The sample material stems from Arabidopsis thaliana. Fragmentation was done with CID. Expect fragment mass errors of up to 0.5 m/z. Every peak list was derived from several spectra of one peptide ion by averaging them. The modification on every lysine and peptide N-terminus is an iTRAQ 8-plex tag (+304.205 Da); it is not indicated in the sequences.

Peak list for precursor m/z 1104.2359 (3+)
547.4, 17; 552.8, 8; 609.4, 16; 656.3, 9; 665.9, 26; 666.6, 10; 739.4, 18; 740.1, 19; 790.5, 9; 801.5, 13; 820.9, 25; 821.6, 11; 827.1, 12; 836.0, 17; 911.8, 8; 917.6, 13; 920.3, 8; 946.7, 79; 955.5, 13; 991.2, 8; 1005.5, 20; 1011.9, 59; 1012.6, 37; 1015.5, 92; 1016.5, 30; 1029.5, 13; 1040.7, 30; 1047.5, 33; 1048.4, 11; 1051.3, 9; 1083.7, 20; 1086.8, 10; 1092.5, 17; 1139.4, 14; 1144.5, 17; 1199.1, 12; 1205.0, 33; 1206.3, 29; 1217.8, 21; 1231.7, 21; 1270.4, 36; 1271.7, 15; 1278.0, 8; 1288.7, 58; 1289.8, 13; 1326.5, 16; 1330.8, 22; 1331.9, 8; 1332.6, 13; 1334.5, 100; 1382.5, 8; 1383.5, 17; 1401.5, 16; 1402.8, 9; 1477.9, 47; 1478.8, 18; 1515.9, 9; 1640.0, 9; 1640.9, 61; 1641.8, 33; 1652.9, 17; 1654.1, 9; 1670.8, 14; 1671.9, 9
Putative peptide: AMVLQGAEILFYPTAIGSEPQDQGLDSR (prob. 0.90)
PTMs: only the fixed ones | Elemental formula: C139[13C]7H232N37[15N]O47S | Calculated monoisotopic mass: 3309.6858 Da | Matched intensity: 53% | Bond coverage: 12 of 27 | Protein: N-carbamoylputrescine amidase (CPA, Q8VYF5) | Residues: 170-197 | Organism: Arabidopsis thaliana | Residues whose order the peaks leave open: A1-I9, P13-T14, P20-Q21, D22-Q23, G24-R28
Explained peaks: 547.4 is y5 | 790.5 is y7 | 1015.5 is y9 | 1144.5 is y10 | 1231.7 is y11 | 1288.7 is y12 | 1670.8 is y16 | 836.0 is y16++ | 917.6 is y17++ | 991.2 is y18++ | 1047.5 is y19++ | 1217.8 is b9 | 1330.8 is b10 | 1477.9 is b11 | 1640.9 is b12 | 920.3 is b14++ | 955.5 is b15++ | 1011.9 is b16++ | 1040.7 is b17++ | 827.1 is y16-H2O++ | 946.7 is b15-H2O++ | 1016.5 is y9 iso1 | 1289.8 is y12 iso1 | 1331.9 is b10 iso1 | 1478.8 is b11 iso1 | 1641.8 is b12 iso1 | 1671.9 is y16 iso1